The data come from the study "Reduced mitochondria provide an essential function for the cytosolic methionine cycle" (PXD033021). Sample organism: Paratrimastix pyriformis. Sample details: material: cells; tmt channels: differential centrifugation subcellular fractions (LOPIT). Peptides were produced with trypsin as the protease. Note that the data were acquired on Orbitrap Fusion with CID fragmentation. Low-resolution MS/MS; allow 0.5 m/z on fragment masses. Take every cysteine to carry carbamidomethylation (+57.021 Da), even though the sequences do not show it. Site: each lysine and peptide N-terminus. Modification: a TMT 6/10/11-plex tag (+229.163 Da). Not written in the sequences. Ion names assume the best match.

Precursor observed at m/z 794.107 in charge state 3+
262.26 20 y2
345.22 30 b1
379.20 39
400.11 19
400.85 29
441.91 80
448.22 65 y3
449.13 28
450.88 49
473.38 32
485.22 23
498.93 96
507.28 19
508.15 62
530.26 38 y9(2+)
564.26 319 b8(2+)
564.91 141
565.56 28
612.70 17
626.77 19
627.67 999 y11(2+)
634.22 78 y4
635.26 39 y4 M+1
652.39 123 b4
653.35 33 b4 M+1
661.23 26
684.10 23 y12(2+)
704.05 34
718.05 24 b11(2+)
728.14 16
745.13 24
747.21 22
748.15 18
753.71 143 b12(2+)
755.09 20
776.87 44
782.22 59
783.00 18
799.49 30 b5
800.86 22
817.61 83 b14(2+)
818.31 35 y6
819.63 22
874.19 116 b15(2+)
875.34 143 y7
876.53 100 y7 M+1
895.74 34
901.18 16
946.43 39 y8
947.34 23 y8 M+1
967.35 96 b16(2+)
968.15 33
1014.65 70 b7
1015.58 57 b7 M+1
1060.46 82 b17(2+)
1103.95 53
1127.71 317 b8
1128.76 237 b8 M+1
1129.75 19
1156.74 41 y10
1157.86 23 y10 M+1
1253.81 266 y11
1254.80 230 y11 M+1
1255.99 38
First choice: DPPLFTNLPPLAGALWWSR
How sure: 99%
Formula: C112[13C]4H171N26[15N]O27
Calculated monoisotopic mass: 2379.2942 Da
Intensity explained: 77%
Backbone bonds with an ion: 14 of 18
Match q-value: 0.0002
Source protein: Dynein heavy chain 17 (PAPYR_7802, A0ABQ8UEL3)